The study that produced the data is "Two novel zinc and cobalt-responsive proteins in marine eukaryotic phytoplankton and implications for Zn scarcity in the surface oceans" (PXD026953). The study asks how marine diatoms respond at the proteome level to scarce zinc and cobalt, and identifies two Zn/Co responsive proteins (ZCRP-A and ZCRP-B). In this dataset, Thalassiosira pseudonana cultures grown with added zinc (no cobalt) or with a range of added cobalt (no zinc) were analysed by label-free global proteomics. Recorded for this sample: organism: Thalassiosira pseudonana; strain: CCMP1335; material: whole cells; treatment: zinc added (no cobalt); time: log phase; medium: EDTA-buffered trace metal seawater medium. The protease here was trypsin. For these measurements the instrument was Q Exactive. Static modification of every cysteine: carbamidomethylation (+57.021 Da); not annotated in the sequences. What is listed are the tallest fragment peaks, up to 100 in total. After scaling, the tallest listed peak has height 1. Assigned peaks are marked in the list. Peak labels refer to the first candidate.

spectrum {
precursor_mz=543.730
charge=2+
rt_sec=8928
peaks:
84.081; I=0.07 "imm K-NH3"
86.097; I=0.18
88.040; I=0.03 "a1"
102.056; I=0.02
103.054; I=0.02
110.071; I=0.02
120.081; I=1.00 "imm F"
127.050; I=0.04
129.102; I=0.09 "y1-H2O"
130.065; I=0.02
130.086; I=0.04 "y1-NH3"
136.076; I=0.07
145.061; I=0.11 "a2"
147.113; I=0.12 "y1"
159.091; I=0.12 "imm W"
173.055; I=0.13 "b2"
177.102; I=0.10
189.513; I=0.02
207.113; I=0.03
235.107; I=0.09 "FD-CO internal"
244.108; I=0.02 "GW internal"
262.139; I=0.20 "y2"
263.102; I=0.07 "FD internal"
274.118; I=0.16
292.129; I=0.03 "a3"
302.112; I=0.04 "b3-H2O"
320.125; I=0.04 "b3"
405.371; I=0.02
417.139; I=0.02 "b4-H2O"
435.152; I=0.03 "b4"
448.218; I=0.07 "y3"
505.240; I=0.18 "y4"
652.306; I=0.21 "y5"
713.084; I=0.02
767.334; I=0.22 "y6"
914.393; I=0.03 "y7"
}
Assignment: N(deam)GFDFGWDK (confidence 0.98)
PTMs: deamidation on N1
Formula: C51H63N11O16
Matched intensity: 80%
Backbone bonds with an ion: 7 of 8
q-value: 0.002
From protein: Fucoxanthin chlorophyll a/c protein 6 (Lhcf6, B8BX92)
Precursor neutral mass: 1085.445 Da